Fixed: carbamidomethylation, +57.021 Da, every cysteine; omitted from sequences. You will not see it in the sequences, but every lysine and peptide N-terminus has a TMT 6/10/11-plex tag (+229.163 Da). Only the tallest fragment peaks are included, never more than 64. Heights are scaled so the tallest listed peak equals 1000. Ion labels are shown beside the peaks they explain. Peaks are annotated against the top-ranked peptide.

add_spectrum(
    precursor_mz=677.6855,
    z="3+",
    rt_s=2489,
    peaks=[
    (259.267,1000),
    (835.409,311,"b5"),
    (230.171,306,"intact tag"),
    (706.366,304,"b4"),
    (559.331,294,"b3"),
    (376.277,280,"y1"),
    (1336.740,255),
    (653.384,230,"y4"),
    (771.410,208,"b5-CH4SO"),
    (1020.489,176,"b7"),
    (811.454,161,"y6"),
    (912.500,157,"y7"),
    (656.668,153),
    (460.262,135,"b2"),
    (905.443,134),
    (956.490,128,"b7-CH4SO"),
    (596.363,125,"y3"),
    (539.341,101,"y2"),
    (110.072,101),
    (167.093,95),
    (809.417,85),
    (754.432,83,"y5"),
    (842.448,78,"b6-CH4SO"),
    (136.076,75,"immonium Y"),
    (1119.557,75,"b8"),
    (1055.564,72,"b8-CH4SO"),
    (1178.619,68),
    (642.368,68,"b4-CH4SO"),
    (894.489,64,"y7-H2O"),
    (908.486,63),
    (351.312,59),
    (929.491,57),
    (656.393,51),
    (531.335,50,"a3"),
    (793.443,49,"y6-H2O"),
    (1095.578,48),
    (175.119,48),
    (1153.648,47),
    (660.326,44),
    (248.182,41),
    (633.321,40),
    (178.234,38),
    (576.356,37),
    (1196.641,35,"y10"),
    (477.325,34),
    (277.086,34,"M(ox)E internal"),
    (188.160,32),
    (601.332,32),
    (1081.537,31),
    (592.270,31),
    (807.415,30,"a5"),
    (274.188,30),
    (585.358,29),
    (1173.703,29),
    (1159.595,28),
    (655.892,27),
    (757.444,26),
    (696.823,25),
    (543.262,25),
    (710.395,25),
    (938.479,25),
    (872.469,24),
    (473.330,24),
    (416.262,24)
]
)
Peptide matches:
- TEVM(ox)EANVTGTGGYK	0.99
PTMs: oxidation on M4
Chemical formula: C81[13C]8H145N19[15N]2O30S
Precursor error: -2.4 ppm
From protein: Peptide chain release factor 1 (prfA, P45872)
Location: 145-159
Residues the ladder does not order: T1-E2, A6-N7

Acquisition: The sample was prepared from Bacillus subtilis PY79. The protein sample was treated with trypsin for digestion. MS instrument: Orbitrap Fusion.